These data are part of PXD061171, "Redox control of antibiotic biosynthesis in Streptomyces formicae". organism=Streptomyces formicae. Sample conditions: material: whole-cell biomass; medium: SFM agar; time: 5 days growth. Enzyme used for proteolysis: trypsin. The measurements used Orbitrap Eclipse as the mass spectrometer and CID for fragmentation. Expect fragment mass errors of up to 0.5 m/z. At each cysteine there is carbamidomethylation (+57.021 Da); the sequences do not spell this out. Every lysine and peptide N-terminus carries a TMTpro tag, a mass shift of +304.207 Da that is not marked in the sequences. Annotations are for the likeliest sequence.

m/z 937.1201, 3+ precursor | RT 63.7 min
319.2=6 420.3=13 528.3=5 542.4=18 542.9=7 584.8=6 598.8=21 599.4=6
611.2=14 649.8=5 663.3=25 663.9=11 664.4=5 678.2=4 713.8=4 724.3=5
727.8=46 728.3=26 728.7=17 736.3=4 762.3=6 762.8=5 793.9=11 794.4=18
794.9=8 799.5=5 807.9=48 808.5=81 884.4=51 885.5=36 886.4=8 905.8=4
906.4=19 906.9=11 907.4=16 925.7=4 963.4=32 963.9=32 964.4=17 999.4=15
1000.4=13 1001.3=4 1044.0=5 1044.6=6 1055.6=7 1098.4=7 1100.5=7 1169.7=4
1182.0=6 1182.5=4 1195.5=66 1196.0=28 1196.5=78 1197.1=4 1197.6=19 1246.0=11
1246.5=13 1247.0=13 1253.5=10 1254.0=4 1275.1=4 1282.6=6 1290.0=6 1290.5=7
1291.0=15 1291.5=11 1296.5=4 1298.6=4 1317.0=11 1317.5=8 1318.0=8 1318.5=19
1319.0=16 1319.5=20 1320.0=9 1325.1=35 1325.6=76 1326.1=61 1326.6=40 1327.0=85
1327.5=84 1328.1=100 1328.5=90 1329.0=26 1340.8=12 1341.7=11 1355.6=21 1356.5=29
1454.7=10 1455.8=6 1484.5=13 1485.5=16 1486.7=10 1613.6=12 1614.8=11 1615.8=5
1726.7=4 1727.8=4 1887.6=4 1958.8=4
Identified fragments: y3 319.2; b1 420.3; b4^2+ 542.4; y10^2+ or b5^2+ 598.8; y5 611.2; b6^2+ 663.3; y11^2+ 678.2; y6 724.3; b7^2+ 727.8; y7 884.4; y7 isotope 885.5; b10^2+ or b3-NH3 906.4; b11^2+ 963.9; y8 999.4; a4 1055.6; y9 1098.4; y17^2+ 1196.0; b5 1196.5; b15^2+ 1246.5; b17^2+ 1318.5; b6 1325.6; y11 1355.6; b7 1454.7; b7 isotope 1455.8; y12 1484.5; y13 1613.6; y14 1726.7; y14 isotope 1727.8
Suggested sequence: DKACIEECPVDCIYEGSR
P(correct): 99%
Formula: C105[13C]14H191N27[15N]4O40S3; Error: +0.2 ppm; Share of listed intensity explained: 32%; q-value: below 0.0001; Organism: Streptomyces formicae; Measured neutral mass: 2808.338 Da